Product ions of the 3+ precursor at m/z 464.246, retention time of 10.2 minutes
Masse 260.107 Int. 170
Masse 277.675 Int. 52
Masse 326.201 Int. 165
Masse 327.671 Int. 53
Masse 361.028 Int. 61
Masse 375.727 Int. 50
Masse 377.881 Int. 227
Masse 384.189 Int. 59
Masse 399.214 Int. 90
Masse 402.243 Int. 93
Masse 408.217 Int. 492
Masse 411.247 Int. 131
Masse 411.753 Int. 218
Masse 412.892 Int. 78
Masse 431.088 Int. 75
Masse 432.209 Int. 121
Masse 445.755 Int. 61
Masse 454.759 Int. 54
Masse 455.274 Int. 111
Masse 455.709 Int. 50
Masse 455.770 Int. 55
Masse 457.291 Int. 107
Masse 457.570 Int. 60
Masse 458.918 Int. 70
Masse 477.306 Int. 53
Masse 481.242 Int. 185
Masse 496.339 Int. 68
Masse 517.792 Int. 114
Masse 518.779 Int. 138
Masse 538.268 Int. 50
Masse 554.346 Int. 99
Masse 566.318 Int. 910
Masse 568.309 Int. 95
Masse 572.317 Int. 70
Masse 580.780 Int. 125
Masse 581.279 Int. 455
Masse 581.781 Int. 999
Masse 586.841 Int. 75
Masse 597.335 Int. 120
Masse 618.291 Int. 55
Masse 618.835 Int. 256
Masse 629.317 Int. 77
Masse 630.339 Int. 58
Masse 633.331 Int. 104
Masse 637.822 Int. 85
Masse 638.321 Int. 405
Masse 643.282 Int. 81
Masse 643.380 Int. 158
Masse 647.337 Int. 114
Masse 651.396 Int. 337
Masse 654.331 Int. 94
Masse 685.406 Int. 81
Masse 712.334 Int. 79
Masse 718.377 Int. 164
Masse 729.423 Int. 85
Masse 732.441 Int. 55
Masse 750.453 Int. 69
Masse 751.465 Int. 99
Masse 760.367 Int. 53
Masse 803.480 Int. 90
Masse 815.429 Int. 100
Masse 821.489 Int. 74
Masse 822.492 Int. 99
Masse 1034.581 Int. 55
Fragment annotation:
260.107 b2
277.675 y5++
326.201 y6++
377.881 y11+++
384.189 int(PTGQ)
457.291 y4
481.242 int(PPTGQ)
517.792 y10++
554.346 y5
566.318 y11++
630.339 y12++
651.396 y6
1034.581 y10
Potential peptides:
#1 MQPPTGQPPPGKR: 0.99
PTMs: none
Calculated mass: 1389.7187 Da
Share of listed intensity explained: 28%
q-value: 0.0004
Neutral mass: 1389.716 Da

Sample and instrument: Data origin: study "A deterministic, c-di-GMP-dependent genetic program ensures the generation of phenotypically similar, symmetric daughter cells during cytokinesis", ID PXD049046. Species of origin: Myxococcus xanthus. Sample details: material: cells; treatment: biotin 100 µM and cephalexin 35 µg/ml; time: 4 h; medium: 1% CTT liquid medium; extract: streptavidin enrichment of biotinylated proteins, on-bead tryptic digest. Protease: trypsin. MS/MS on Orbitrap Exploris 480, fragmentation by HCD.